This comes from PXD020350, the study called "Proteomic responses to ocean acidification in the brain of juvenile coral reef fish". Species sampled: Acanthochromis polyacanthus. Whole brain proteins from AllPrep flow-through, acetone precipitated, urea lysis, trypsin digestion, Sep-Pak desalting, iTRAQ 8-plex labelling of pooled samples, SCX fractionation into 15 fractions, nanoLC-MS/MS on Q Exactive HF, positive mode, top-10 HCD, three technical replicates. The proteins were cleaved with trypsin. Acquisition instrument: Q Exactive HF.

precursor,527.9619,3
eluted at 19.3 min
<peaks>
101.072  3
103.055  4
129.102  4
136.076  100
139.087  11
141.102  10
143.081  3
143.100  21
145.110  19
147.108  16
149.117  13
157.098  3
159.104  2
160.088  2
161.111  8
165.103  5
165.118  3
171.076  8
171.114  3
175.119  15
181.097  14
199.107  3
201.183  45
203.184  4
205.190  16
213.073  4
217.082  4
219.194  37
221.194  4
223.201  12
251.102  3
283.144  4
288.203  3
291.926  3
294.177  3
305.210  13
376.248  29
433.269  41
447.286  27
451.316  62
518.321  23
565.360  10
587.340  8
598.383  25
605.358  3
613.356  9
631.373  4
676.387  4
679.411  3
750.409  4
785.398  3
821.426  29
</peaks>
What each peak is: 451.316: y1 +K(+304.21), 598.383: y2 +F, 376.248: b1 +(+304.21)-A, 447.286: b2 +A, 518.321: b3 +A, 605.358: b4 +S, 821.426: b6 +TD, 587.340: b4-H2O, 143.081: int. AA, 217.082: int. TD, 136.076: immonium Y, 305.210: intact tag
Peptide candidates:
  (+304.21)-AAASTDYFK(+304.21), near certain, 99%
Mods: an iTRAQ 8-plex tag on the N-terminus and an iTRAQ 8-plex tag on K9 | Calculated monoisotopic mass: 1580.8660 Da | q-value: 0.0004 | Protein match: Pyruvate dehydrogenase E1 component subunit alpha (A0A3Q1G3Y7) | Location: 236-244 | Taxon: Acanthochromis polyacanthus | Measured neutral mass: 1580.864 Da | Order not fixed by the main ion series: T5-D6